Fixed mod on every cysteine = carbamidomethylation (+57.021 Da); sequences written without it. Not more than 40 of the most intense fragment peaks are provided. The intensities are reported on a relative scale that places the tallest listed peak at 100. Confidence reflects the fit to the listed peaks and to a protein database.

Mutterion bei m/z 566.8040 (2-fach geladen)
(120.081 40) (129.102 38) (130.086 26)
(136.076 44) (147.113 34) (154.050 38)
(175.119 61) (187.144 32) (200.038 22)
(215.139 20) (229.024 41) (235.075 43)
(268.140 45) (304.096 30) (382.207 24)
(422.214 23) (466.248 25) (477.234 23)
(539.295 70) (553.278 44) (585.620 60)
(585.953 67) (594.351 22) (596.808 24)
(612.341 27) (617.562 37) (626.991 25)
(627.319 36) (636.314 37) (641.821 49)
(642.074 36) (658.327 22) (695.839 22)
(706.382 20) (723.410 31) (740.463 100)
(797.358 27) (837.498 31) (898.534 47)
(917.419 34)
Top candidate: SM(+15.99)SAPGNLLVK
Posterior probability: 90%
Could also be: nothing close
Mods: oxidation on M2; Elemental formula: C48H85N13O16S; Error: -2.1 ppm; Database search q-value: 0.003; Source protein: Calcium/calmodulin-dependent protein kinase kinase 1 (CAMKK1, Q8N5S9); Position in protein: 473-483; Order not shown by the fragments: S1-M2, S3-A4, P5-V10
Annotation: 147.113 y1; 740.463 y7; 898.534 y9; 235.075 b2; 129.102 y1-H2O; 130.086 y1-NH3; 304.096 b3-H2O

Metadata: Derived from Homo sapiens. Sample details: material: frontal cortex; clinical group: Alzheimer's disease. The proteins underwent trypsin digestion. Instrument and fragmentation method: Orbitrap Eclipse, HCD.